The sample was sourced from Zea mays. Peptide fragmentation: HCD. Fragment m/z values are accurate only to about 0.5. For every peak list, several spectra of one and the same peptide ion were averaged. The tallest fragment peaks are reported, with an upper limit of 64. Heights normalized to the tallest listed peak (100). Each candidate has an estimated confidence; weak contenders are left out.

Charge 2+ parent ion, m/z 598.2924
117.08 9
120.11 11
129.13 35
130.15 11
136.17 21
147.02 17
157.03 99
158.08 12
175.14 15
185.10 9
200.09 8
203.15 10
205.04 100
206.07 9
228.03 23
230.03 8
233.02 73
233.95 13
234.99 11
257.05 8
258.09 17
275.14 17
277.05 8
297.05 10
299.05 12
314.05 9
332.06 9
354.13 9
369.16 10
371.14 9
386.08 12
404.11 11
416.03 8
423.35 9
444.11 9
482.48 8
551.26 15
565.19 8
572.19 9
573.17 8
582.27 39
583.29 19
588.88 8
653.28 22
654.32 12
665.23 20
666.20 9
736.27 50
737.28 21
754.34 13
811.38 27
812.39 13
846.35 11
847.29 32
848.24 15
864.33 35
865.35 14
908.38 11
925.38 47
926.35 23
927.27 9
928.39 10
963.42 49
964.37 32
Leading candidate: TMVQANFEQK [99%]
Elemental formula: C51H82N14O17S; Bonds covered: 8 of 9
Peak identities:
imm F: 120.11
y1-H2O: 129.13
y1: 147.02
a2: 205.04
b2: 233.02
y2-H2O: 257.05
y2-NH3: 258.09
y2: 275.14
b3-H2O: 314.05
b3: 332.06
y3-H2O: 386.08
y3: 404.11
y4: 551.26
y5: 665.23
y5 iso1: 666.20
y6: 736.27
y6 iso1: 737.28
y7-H2O: 846.35
y7-NH3: 847.29
y7-NH3 iso1: 848.24
y7: 864.33
y7 iso1: 865.35
y8: 963.42
y8 iso1: 964.37